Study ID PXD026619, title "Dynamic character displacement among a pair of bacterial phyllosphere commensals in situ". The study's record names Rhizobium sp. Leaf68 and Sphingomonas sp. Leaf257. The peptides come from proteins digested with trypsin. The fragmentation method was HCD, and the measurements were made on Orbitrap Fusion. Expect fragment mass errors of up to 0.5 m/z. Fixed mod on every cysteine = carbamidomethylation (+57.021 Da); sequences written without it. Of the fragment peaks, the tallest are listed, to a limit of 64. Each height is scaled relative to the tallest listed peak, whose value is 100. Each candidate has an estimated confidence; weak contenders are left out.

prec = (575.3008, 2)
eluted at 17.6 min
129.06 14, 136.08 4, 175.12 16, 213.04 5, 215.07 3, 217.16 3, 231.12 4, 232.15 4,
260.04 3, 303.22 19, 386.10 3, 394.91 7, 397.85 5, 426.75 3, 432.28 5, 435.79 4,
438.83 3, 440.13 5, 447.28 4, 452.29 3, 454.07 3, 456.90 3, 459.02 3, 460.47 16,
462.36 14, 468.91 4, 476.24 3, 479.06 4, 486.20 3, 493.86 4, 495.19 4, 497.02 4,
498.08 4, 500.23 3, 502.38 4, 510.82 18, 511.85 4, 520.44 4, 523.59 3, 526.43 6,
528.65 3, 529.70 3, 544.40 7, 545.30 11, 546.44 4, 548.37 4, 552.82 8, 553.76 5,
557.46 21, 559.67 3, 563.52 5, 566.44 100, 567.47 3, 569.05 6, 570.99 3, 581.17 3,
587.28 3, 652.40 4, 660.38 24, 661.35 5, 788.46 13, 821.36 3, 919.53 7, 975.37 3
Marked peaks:
* 175.12 = y1
* 213.04 = b2-H2O
* 231.12 = b2
* 303.22 = y2
* 432.28 = y3
* 460.47 = y7(2+)
* 510.82 = y8(2+)
* 545.30 = y4
* 546.44 = y4 M+1
* 566.44 = precursor-H2O(2+)
* 587.28 = b5-H2O
* 660.38 = y5
* 661.35 = y5 M+1
* 788.46 = y6
* 919.53 = y7
Ranked matches:
1. ETMKDLEKR (prob. 99%)
Elemental formula: C47H84N14O17S
Calculated mass: 1148.5860 Da
Mass error: +0.9 ppm
Cleavages seen: 8 of 8
Precursor neutral mass: 1148.587 Da
Order taken from the database: none